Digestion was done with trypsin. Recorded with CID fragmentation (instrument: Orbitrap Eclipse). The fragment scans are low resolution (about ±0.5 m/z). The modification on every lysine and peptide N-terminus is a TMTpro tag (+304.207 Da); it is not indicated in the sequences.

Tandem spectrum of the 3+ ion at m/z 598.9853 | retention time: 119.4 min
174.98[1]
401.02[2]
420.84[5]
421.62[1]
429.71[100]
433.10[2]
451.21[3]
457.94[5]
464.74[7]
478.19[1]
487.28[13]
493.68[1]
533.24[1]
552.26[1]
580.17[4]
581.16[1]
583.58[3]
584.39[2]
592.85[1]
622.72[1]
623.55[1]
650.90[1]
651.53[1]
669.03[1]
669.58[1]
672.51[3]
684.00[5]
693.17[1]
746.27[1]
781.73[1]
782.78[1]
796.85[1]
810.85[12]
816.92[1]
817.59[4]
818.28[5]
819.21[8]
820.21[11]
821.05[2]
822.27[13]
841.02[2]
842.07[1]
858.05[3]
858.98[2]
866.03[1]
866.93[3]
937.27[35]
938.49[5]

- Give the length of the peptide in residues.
  Number of residues: 12.

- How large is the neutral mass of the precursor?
  First m/z − 1.00728, then × 3: 1793.934 Da.

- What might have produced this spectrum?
  QFLEDPFRPGER 0.99

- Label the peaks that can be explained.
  [(457.94, "y4"), (429.71, "y7 2+"), (487.28, "y8 2+"), (433.10, "b1"), (580.17, "b2"), (822.27, "b4"), (937.27, "b5"), (810.85, "b11 2+"), (581.16, "b2 iso1")]

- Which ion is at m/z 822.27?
  m/z 822.27 = b4; the first 4 residues (QFLE), charge 1+.

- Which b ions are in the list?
  b1, b2, b4, b5 and b11.

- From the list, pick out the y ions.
  y4, y7 and y8.